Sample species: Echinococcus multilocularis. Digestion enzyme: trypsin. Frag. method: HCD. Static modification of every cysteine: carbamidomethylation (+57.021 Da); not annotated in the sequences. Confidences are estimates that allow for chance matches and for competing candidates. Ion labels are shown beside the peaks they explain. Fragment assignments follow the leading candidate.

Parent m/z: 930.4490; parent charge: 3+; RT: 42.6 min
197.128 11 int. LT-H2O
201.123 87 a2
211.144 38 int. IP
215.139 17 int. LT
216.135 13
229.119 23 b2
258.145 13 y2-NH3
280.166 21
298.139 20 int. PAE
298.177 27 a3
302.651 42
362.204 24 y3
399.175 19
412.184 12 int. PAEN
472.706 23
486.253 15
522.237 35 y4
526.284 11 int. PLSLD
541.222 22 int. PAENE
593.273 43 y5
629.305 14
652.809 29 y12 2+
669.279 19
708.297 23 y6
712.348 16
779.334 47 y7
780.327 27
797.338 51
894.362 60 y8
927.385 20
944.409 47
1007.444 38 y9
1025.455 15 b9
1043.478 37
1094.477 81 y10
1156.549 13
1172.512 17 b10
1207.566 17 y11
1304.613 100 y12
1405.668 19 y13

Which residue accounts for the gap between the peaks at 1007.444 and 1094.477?
With a residue mass of 87.032, serine (S) matches the gap of 87.033.

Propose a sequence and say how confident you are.
DIPAENEQQFVLTPLSLDADACSQK - confident, 99%

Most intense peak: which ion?
m/z 1304.613 is identified as y12, representing the last 12 residues (PLSLDADACSQK), charge 1+.